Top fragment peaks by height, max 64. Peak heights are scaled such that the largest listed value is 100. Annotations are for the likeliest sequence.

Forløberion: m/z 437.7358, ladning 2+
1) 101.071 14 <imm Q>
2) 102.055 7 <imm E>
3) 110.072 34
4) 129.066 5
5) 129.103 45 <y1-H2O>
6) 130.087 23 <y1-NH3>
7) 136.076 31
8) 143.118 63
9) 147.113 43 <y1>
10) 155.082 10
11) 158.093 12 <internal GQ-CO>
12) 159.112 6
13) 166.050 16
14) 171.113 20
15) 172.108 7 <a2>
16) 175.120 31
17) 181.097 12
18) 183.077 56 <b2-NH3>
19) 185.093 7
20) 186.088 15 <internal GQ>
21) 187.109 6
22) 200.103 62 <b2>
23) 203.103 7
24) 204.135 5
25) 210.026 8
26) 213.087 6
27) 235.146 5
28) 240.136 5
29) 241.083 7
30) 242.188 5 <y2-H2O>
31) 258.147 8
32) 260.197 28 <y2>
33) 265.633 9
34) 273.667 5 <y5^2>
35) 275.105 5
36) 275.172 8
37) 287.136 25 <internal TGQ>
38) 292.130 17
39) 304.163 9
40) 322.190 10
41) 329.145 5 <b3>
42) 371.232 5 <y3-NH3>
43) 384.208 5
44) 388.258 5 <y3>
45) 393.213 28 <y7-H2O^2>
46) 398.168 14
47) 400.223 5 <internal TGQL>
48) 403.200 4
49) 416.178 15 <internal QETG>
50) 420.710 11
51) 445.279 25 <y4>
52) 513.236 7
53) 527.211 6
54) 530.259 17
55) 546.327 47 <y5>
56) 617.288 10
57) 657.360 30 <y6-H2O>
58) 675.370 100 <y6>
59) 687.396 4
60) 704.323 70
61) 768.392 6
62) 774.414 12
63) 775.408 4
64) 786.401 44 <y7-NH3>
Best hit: AQETGQLK - firm, 99%
Modifications: none | Precursor mass error: +1.7 ppm | Intensity explained: 56% | Cleavages seen: 6 of 7 | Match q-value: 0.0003 | Protein: LCP18 (692371, O96052) | Residues: 52-59 | Species: Bombyx mori | Measured neutral mass: 873.457 Da | Residues whose order the peaks leave open: A1-Q2
Probable second peptide in the scan: AVSSPEER/2 at m/z 437.72, with b2 (171.113) | y1 (175.120) | b3 (258.147) | y2 (304.163) | y4 (530.259) | y5 (617.288) | y6 (704.323)

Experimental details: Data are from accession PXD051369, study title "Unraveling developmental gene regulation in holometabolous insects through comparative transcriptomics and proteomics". The biological source of the sample is Bombyx mori. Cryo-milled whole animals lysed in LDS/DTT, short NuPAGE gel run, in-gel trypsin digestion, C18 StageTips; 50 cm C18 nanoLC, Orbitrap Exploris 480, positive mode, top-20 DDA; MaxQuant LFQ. Conditions of this sample: material: whole animal; time: pupa, day 3 post-pupation; stage: pupa. The proteins underwent trypsin digestion. These are HCD spectra acquired on Orbitrap Exploris 480.